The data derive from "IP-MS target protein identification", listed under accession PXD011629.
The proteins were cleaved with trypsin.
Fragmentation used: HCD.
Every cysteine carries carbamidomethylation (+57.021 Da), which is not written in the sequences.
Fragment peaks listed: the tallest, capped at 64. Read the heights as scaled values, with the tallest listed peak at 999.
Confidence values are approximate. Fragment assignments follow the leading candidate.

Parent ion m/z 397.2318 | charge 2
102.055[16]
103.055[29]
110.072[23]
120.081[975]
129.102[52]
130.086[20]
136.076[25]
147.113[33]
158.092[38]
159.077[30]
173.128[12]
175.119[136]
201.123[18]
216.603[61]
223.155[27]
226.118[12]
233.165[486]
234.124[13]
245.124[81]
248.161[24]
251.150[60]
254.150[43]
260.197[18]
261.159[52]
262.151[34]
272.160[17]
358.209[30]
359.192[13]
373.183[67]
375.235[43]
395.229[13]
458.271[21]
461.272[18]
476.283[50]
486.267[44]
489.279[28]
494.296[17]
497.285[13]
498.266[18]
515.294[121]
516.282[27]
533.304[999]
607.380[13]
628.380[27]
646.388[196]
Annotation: 175.119 [y1 +R] | 262.151 [y2 +S] | 375.235 [y3 +L] | 476.283 [y4 +T] | 533.304 [y5 +G] | 646.388 [y6 +L] | 261.159 [b2 +FL] | 158.092 [y1-NH3] | 245.124 [y2-NH3] | 358.209 [y3-NH3] | 458.271 [y4-H2O] | 515.294 [y5-H2O] | 516.282 [y5-NH3] | 628.380 [y6-H2O] | 233.165 [a2] | 159.077 [int. GT] | 173.128 [int. LS-CO] | 201.123 [int. LS] | 254.150 [int. LGT-H2O] | 272.160 [int. LGT] | 359.192 [int. GTLS] | 120.081 [immonium F]
Candidate sequences:
1. FLGTLSR (confident, 99%)
Elemental formula: C36H60N10O10 | Calculated monoisotopic mass: 792.4494 Da | Error: -0.4 ppm | Bonds covered: 6 of 6 | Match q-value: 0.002 | Protein: Ras-responsive element-binding protein 1 (RREB1, Q92766) | Observed mass: 792.449 Da